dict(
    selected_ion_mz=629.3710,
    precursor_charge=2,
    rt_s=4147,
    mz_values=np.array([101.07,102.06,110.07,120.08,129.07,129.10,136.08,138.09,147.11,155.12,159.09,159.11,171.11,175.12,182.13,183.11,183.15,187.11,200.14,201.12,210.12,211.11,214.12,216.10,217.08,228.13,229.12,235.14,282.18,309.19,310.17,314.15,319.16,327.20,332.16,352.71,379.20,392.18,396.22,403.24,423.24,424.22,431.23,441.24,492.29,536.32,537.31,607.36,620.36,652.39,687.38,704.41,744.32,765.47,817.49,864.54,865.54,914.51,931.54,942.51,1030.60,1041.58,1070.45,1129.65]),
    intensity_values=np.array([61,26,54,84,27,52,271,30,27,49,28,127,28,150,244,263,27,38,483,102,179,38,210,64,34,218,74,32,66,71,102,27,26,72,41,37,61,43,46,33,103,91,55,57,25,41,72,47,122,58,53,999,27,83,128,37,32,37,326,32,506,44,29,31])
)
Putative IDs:
1. QVVNIPSFVVR (almost certain)
Elemental formula: C58H96N16O15; Monoisotopic mass: 1256.7241 Da; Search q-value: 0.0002; Protein match: Small ribosomal subunit protein uS4 (RpS9, P55935); Organism: Drosophila melanogaster; Observed mass: 1256.727 Da; Residues whose order the peaks leave open: Q1-V2, S7-V10
Interpreted peaks:
- a1, 101.07
- imm F, 120.08
- y1, 175.12
- a2, 200.14
- b2-H2O, 210.12
- b2-NH3, 211.11
- int VN, 214.12
- b2, 228.13
- b3-H2O, 309.19
- b3-NH3, 310.17
- int PSF-H2O, 314.15
- b3, 327.20
- int PSF, 332.16
- y6(2+), 352.71
- b4-H2O, 423.24
- b4-NH3, 424.22
- int PSFV, 431.23
- b4, 441.24
- b5-H2O, 536.32
- b5-NH3, 537.31
- y5, 607.36
- p-H2O(2+), 620.36
- y6-NH3, 687.38
- y6, 704.41
- y7, 817.49
- y8-NH3, 914.51
- y8, 931.54
- y9, 1030.60

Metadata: The sample is from Drosophila melanogaster. The enzyme used for digestion was trypsin. Measured on Q Exactive (HCD).